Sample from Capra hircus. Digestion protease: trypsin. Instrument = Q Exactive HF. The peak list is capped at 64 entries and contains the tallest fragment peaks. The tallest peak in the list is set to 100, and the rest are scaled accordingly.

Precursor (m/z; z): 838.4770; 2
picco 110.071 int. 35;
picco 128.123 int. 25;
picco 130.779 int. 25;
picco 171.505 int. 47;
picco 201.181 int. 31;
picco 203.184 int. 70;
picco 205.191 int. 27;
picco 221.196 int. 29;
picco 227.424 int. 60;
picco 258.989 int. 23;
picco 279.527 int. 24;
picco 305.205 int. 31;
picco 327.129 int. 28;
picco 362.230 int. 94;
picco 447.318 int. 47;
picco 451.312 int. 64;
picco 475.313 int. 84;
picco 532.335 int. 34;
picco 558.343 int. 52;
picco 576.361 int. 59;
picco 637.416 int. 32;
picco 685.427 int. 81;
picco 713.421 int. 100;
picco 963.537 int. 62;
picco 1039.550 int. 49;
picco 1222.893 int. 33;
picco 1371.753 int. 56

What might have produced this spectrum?
[+304.2054]-GLTHPNDSVK[+304.2054], 99%

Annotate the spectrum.
Imm-H 110.071
int(PND) 327.129
b1 362.230
a2 447.318
y1 451.312
b2 475.313
b3-H2O 558.343
b3 576.361
y3 637.416
a4 685.427
b4 713.421
y6 963.537
b7 1039.550

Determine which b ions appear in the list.
b1, b2, b3, b4 and b7.

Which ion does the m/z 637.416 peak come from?
You are looking at y3 at m/z 637.416, which corresponds to the last 3 residues (SVK), charge 1+.

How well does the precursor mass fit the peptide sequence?
Error -7.2 ppm vs. calculated m/z 838.4830.

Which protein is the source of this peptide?
26S proteasome non-ATPase regulatory subunit 5 (A0A8C2PHA3), residues 91 to 100 (shared; other genes: 1).